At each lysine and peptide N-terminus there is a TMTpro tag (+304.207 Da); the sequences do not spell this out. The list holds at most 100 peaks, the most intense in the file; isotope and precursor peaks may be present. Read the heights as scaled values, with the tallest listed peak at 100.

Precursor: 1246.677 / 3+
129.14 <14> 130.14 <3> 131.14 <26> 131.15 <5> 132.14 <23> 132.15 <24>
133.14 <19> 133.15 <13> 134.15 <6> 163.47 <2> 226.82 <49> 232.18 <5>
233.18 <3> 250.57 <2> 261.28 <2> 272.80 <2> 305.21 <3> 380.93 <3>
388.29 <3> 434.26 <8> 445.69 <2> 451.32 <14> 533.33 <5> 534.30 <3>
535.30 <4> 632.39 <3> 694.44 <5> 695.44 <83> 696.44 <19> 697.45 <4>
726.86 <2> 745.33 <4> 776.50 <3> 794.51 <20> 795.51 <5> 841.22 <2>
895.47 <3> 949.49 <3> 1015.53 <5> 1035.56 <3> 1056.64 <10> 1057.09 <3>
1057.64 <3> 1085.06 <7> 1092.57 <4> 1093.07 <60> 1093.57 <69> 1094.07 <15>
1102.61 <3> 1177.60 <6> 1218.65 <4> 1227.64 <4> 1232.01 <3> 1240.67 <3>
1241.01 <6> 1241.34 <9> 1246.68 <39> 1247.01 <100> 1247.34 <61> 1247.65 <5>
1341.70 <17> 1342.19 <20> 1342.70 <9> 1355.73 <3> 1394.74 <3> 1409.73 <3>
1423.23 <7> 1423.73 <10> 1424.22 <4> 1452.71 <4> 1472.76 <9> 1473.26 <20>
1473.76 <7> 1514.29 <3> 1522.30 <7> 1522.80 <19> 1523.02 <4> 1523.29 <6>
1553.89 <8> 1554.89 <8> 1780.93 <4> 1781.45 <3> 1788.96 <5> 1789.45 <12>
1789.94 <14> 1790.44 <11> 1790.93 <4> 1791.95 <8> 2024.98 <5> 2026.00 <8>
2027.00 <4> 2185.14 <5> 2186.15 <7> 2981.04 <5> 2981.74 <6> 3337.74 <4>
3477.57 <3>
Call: EVVEQEYRDQGKDPATLDYVVPFK
Probability correct: 99%
Also possible: none in contention
PTMs: only the fixed ones | Formula: C151[13C]21H268N34[15N]6O51 | Bonds covered: 12 of 23 | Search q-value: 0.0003 | Observed mass: 3737.009 Da | Order not fixed by the main ion series: E4-D9, Q10-K12, P14-T16, L17-D18, P22-F23
Peaks accounted for: y1+ = 451.32, y3+ = 695.44, y4+ = 794.51, y6+ = 1056.64, y11+ = 1553.89, b1+ = 434.26, b2+ = 533.33, b3+ = 632.39, b9+ = 1452.71, b9++ = 726.86, b12++ = 1035.56, b13+ = 2185.14, b13++ = 1093.07, b16++ = 1227.64, b18++ = 1341.70, b19++ = 1423.23, b20++ = 1472.76, b21++ = 1522.30, y4-H2O+ = 776.50, b16-H2O++ = 1218.65, prec-H2O+++ = 1240.67, prec+++ = 1246.68, cleaved tag = 305.21, tag reporter = 129.14, tag reporter = 130.14, tag reporter = 131.14, tag reporter = 131.15, tag reporter = 132.14, tag reporter = 132.15, tag reporter = 133.14, tag reporter = 133.15, tag reporter = 134.15, y3+ iso1 = 696.44, y3+ iso2 = 697.45, y4+ iso1 = 795.51, y6+ iso1 = 1057.64, b13++ iso1 = 1093.57, b13++ iso2 = 1094.07, prec-H2O+++ iso1 = 1241.01, prec-H2O+++ iso2 = 1241.34, prec+++ iso1 = 1247.01, prec+++ iso2 = 1247.34, b18++ iso1 = 1342.19, b18++ iso2 = 1342.70, b19++ iso1 = 1423.73, b20++ iso1 = 1473.26, b20++ iso2 = 1473.76, b21++ iso1 = 1522.80, b21++ iso2 = 1523.29, y11+ iso1 = 1554.89, b13+ iso1 = 2186.15

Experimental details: The sample was digested using trypsin. Measurements were performed with Orbitrap Fusion Lumos as the instrument.